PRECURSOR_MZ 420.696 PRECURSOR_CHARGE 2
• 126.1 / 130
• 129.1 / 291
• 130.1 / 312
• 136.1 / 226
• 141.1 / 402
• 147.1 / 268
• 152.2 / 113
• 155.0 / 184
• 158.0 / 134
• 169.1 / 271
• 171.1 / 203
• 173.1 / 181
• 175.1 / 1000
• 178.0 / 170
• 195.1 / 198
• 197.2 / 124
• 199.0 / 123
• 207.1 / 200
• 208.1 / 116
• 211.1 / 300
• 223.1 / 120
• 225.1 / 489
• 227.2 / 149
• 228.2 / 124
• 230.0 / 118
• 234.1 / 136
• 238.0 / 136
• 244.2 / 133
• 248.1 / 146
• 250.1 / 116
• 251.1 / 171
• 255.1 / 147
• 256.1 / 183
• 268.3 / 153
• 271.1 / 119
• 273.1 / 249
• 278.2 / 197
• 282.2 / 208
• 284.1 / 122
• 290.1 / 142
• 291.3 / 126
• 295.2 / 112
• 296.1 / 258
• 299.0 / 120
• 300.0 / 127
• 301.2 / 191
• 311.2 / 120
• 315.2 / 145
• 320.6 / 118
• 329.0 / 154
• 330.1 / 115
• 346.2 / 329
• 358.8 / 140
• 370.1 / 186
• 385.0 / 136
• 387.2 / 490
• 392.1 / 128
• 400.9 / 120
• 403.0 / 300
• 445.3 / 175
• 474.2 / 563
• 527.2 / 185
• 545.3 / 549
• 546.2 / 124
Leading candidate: [Gln->pyro-Glu]-QSPASPDR
Conf.: 99%
Species: Mus musculus; Observed mass: 839.377 Da
Ion assignments: 171.1 a2 | 175.1 y1 | 199.0 b2 | 290.1 y2 | 296.1 b3 | 387.2 y3 | 474.2 y4 | 545.3 y5 | 546.2 y5 isotope

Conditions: Species of origin: Mus musculus. The peptides were measured on Orbitrap Fusion Lumos. The fragment scans are low resolution (about ±0.5 m/z).